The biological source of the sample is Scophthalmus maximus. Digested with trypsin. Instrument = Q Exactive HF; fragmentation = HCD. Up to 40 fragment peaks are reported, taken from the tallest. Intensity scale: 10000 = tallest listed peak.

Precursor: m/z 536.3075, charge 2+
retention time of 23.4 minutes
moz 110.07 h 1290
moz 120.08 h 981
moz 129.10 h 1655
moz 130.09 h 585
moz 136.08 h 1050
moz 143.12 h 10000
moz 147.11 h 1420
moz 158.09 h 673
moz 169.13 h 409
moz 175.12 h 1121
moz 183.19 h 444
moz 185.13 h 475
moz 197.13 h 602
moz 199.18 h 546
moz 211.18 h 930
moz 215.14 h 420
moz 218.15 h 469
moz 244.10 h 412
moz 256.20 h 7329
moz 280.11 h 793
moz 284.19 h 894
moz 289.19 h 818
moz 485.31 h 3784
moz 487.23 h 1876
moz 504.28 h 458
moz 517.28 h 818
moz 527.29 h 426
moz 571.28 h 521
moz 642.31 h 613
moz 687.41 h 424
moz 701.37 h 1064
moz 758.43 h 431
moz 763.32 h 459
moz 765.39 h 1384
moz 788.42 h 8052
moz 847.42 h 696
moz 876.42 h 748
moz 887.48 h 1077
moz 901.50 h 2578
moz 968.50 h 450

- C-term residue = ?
  That is lysine (K).

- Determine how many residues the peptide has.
  Length: 10 residues.

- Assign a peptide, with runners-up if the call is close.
  * (+57.02)-LLSTDPVAAK - probable

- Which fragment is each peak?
  a1+ (143.12), y8+ (788.42), a2+ (256.20), y5+ (485.31), y9+ (901.50), y1-H2O+ (129.10), y1+ (147.11), b2+ (284.19), y3+ (289.19), int PV (197.13), y1-NH3+ (130.09), y2+ (218.15), int PV-CO (169.13)